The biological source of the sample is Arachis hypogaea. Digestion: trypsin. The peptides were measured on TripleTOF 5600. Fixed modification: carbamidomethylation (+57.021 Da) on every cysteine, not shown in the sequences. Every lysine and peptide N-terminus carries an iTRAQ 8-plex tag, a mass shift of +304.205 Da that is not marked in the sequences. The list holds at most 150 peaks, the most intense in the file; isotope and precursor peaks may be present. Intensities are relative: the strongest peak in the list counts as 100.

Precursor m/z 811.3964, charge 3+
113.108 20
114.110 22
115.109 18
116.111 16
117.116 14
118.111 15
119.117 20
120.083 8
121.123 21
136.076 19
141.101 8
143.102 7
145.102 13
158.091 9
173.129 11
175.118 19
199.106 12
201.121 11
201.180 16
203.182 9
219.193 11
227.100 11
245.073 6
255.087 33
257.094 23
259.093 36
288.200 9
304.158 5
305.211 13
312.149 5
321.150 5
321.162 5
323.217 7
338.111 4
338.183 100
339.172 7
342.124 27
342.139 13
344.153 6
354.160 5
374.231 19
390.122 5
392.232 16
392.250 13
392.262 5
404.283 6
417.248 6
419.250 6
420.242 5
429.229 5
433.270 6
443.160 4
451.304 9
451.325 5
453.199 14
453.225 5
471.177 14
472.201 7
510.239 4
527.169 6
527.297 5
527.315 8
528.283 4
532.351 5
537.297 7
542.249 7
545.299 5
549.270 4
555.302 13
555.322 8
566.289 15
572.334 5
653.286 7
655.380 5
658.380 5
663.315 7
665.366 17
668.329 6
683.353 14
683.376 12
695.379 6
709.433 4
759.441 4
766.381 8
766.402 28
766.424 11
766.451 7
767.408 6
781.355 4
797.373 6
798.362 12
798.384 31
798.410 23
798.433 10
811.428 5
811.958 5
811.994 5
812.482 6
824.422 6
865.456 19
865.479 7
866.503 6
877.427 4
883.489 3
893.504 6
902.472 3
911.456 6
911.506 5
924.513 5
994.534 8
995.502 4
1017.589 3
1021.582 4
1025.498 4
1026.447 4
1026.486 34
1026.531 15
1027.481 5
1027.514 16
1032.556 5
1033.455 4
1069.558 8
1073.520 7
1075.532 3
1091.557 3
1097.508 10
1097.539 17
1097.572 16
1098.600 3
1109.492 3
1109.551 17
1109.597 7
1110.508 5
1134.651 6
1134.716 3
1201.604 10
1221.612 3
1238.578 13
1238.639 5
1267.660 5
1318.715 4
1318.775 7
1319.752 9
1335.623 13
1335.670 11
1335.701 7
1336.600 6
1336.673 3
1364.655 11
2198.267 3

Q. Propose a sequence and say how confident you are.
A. SYQDLDAPEDEVTVIDYR (secure)

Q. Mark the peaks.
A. 175.118 [y1], 338.183 [y2], 566.289 [y4], 665.366 [y5], 766.402 [y6], 865.479 [y7], 994.534 [y8], 1109.551 [y9], 1238.578 [y10], 1335.623 [y11], 668.329 [y11++], 392.250 [b1], 555.302 [b2], 683.376 [b3], 798.384 [b4], 1026.486 [b6], 1097.539 [b7], 158.091 [y1-NH3], 321.150 [y2-NH3], 549.270 [y4-NH3], 537.297 [b2-H2O], 781.355 [b4-NH3], 527.315 [a2], 655.380 [a3], 472.201 [QDLD internal], 136.076 [immonium Y], 305.211 [tag ion], 113.108 [reporter ion], 114.110 [reporter ion], 115.109 [reporter ion], 116.111 [reporter ion], 117.116 [reporter ion], 118.111 [reporter ion], 119.117 [reporter ion], 767.408 [y6 isotope], 1027.481 [b6 isotope]

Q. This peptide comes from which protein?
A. C2H2-type domain-containing protein (Ahy_B08g090203, A0A444XZR6), residues 537 to 554 (shared; other genes: 1).

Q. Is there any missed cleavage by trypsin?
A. Zero.